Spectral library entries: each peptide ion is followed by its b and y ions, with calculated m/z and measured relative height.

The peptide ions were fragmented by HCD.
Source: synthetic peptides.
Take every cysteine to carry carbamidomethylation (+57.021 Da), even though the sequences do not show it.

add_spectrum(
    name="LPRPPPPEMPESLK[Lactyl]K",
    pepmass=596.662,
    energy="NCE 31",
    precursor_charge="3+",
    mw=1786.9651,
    MZ=[147.113, 211.144, 232.653, 281.179, 329.705, 347.229, 367.245, 378.232, 387.224, 442.753, 452.744, 460.313, 464.298, 547.345, 561.351, 614.318, 662.844, 676.388, 773.440, 789.421, 837.948, 884.499, 904.481, 1015.539, 1033.523, 1130.576],
    i=[29, 6, 22, 72, 30, 25, 15, 6, 83, 21, 12, 3, 17, 41, 4, 10, 4, 18, 88, 15, 1, 100, 14, 37, 16, 15],
    annotation=["y1", "b2", "b4²⁺", "b5²⁺", "b6²⁺", "y2", "b3", "b7²⁺", "y6²⁺", "b8²⁺", "y7²⁺", "y3", "b4", "y4", "b5", "y10²⁺", "y11²⁺", "y5", "y6", "y13²⁺", "y14²⁺", "b8", "y7", "b9", "y8", "y9"]
)

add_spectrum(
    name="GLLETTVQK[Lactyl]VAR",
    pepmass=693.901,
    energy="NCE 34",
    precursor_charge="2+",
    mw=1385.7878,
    MZ=[171.113, 175.119, 246.156, 284.197, 345.224, 386.737, 413.239, 545.341, 673.399, 772.468, 873.515, 974.563, 1103.605, 1216.690],
    i=[27, 38, 14, 22, 12, 3, 5, 19, 55, 43, 66, 100, 72, 16],
    annotation=["b2", "y1", "y2", "b3", "y3", "y6²⁺", "b4", "y4", "y5", "y6", "y7", "y8", "y9", "y10"]
)

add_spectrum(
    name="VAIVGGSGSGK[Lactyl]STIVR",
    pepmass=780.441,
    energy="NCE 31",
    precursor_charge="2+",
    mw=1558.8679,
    MZ=[171.113, 175.119, 274.187, 284.197, 383.265, 387.271, 440.287, 460.264, 488.319, 532.291, 575.351, 584.340, 641.362, 693.385, 785.415, 832.489, 919.521, 976.542, 1063.574, 1120.596, 1177.617, 1276.686, 1389.770],
    i=[41, 100, 10, 68, 1, 3, 3, 1, 1, 3, 10, 1, 1, 1, 1, 5, 5, 14, 8, 20, 58, 18, 4],
    annotation=["b2", "y1", "y2", "b3", "b4", "y3", "b5", "y8²⁺", "y4", "y10²⁺", "y5", "b7", "b8", "b15²⁺", "b10", "y7", "y8", "y9", "y10", "y11", "y12", "y13", "y14"]
)

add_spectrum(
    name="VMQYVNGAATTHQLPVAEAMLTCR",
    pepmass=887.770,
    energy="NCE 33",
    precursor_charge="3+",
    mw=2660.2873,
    MZ=[175.119, 231.116, 359.175, 436.197, 522.238, 549.281, 680.322, 751.359, 880.402, 899.951, 951.439, 963.980, 1021.001, 1050.507, 1070.536, 1147.560, 1152.067, 1216.096, 1260.644, 1388.703, 1525.761, 1626.809, 1727.857],
    i=[11, 12, 29, 8, 7, 5, 6, 12, 12, 5, 18, 11, 22, 6, 16, 100, 11, 5, 19, 16, 9, 7, 4],
    annotation=["y1", "b2", "b3", "y3", "b4", "y4", "y5", "y6", "y7", "y16²⁺", "y8", "y18²⁺", "y19²⁺", "y9", "y20²⁺", "y10", "y21²⁺", "y22²⁺", "y11", "y12", "y13", "y14", "y15"]
)

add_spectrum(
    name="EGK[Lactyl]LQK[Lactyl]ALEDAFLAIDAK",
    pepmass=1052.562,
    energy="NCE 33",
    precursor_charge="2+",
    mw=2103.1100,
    MZ=[147.113, 218.150, 333.177, 387.187, 446.261, 482.261, 500.271, 517.298, 571.309, 628.330, 630.382, 777.451, 794.417, 828.446, 848.488, 899.483, 963.515, 1092.557, 1205.641, 1276.678, 1327.674, 1476.794, 1587.826, 1604.853, 1717.937],
    i=[13, 31, 36, 100, 22, 17, 7, 41, 5, 5, 21, 12, 6, 7, 13, 3, 16, 20, 26, 37, 3, 19, 9, 6, 4],
    annotation=["y1", "y2", "y3", "b3", "y4", "y9²⁺", "b4", "y5", "b9²⁺", "b5", "y6", "y7", "b13²⁺", "b6", "y8", "b7", "y9", "y10", "y11", "y12", "b11", "y13", "b13", "y14", "y15"]
)

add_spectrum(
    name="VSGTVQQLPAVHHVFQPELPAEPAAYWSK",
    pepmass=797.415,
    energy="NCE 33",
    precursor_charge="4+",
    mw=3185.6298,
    MZ=[147.113, 187.108, 234.145, 345.177, 411.711, 420.224, 444.245, 560.277, 572.304, 583.287, 654.325, 677.865, 700.362, 722.388, 725.362, 813.446, 822.414, 864.963, 951.457, 978.010, 1022.494, 1034.552, 1119.547, 1232.631, 1354.723, 1453.791, 1600.859, 1728.918],
    i=[11, 10, 17, 12, 27, 14, 3, 36, 7, 16, 13, 5, 7, 5, 17, 14, 100, 40, 15, 28, 34, 13, 63, 4, 4, 5, 5, 6],
    annotation=["y1", "b2", "y2", "b4", "y7²⁺", "y3", "b5", "y10²⁺", "b6", "y4", "y5", "b13²⁺", "b7", "b20³⁺", "y6", "b8", "y7", "b16²⁺", "y8", "b18²⁺", "y9", "b19²⁺", "y10", "y11", "b13", "b14", "b15", "b16"]
)

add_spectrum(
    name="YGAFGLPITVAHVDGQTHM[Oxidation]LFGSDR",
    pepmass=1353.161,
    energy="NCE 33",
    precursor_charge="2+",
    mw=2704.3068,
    MZ=[175.119, 221.092, 609.303, 694.352, 1049.013, 1264.574, 1686.765],
    i=[100, 50, 58, 60, 43, 76, 44],
    annotation=["y1", "b2", "b6", "y6", "y19²⁺", "y11", "y15"]
)

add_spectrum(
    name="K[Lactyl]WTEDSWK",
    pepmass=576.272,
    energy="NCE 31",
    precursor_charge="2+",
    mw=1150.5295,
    MZ=[147.113, 333.192, 383.174, 387.203, 420.224, 476.214, 488.250, 535.251, 664.294, 732.320, 765.341, 819.352, 951.421],
    i=[33, 16, 1, 25, 23, 1, 7, 12, 14, 2, 100, 3, 40],
    annotation=["y1", "y2", "y6²⁺", "b2", "y3", "y7²⁺", "b3", "y4", "y5", "b5", "y6", "b6", "y7"]
)

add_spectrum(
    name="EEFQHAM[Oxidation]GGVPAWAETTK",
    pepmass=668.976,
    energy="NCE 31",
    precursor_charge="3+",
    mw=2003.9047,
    MZ=[147.113, 248.160, 259.092, 349.208, 452.232, 478.251, 530.277, 549.288, 551.735, 671.278, 735.367, 736.354, 742.315, 800.383, 806.404, 828.859, 873.917, 889.351, 903.457, 946.372, 1003.394, 1059.547, 1102.462],
    i=[20, 3, 11, 20, 100, 7, 1, 18, 2, 12, 44, 14, 4, 1, 28, 1, 1, 4, 83, 1, 9, 3, 8],
    annotation=["y1", "y2", "b2", "y3", "y8²⁺", "y4", "y10²⁺", "y5", "b10²⁺", "b5", "y6", "y14²⁺", "b6", "y15²⁺", "y7", "b15²⁺", "y16²⁺", "b7", "y8", "b8", "b9", "y10", "b10"]
)

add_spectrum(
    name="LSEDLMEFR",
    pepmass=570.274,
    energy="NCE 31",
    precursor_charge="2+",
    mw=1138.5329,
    MZ=[175.119, 201.123, 322.187, 330.166, 445.193, 451.230, 513.732, 582.270, 695.354, 810.381, 939.424, 1026.456],
    i=[62, 54, 45, 9, 15, 35, 7, 44, 42, 100, 47, 92],
    annotation=["y1", "b2", "y2", "b3", "b4", "y3", "y8²⁺", "y4", "y5", "y6", "y7", "y8"]
)

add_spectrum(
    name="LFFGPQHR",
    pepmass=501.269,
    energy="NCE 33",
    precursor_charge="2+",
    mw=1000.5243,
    MZ=[175.119, 261.160, 269.148, 297.659, 312.178, 371.193, 408.228, 440.236, 444.727, 537.289, 594.311, 741.379, 888.448],
    i=[13, 25, 15, 18, 5, 25, 1, 3, 8, 28, 65, 100, 17],
    annotation=["y1", "b2", "y4²⁺", "y5²⁺", "y2", "y6²⁺", "b3", "y3", "y7²⁺", "y4", "y5", "y6", "y7"]
)

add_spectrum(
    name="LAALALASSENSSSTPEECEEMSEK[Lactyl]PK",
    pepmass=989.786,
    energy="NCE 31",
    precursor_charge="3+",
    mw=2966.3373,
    MZ=[147.113, 185.128, 244.166, 256.166, 287.166, 369.250, 440.287, 444.282, 553.371, 573.324, 624.408, 660.356, 782.829, 791.397, 920.439, 963.901, 1041.557, 1049.482, 1128.589, 1302.654, 1564.651, 1629.797],
    i=[20, 46, 100, 74, 4, 28, 34, 42, 28, 18, 16, 32, 4, 23, 24, 1, 1, 17, 4, 2, 4, 3],
    annotation=["y1", "b2", "y2", "b3", "y4²⁺", "b4", "b5", "y3", "b6", "y4", "b7", "y5", "y12²⁺", "y6", "y7", "y16²⁺", "b11", "y8", "b12", "b14", "y12", "b17"]
)